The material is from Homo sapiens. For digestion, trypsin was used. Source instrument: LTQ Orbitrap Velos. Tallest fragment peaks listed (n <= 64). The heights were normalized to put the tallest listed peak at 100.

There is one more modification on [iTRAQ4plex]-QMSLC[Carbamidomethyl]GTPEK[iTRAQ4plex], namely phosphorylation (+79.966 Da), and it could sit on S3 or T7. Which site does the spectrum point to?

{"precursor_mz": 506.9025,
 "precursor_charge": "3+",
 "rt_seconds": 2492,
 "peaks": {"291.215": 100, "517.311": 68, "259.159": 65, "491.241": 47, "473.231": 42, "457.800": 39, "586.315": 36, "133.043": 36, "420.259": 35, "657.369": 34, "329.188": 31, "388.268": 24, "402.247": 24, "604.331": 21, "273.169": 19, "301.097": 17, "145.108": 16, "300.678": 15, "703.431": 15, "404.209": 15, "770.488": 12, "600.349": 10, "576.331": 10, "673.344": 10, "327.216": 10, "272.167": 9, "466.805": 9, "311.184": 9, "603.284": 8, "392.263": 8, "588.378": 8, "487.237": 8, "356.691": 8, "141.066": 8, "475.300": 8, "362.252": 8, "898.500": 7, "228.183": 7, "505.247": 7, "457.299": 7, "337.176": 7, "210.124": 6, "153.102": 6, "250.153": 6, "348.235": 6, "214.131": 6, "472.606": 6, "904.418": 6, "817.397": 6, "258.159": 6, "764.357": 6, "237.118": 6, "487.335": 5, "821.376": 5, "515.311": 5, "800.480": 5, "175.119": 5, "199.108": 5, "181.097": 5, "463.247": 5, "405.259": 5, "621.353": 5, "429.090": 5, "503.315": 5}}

The modification sits at T7, so the peptide is [iTRAQ4plex]-QMSLC[Carbamidomethyl]GT[Phospho]PEK[iTRAQ4plex]. Fits T7, not S3: b3+ at 491.241, b4+ at 604.331 and b5+ at 764.357.

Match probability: 99%
What each peak is:
y1+	291.215
y2+	420.259
y3+	517.311
y3++	259.159
b1+	273.169
b2+	404.209
b3+	491.241
b4+	604.331
b5+	764.357
b6+	821.376
y2-H2O+	402.247
y3-H2O++	250.153
y4-H3PO4+	600.349
y4-H3PO4++	300.678
y5-H3PO4+	657.369
y5-H3PO4++	329.188
y6-H3PO4+	817.397
b3-H2O+	473.231
b4-H2O+	586.315
b7-H3PO4+	904.418
a3+	463.247
a4+	576.331
imm C(cam)	133.043
cleaved tag	145.108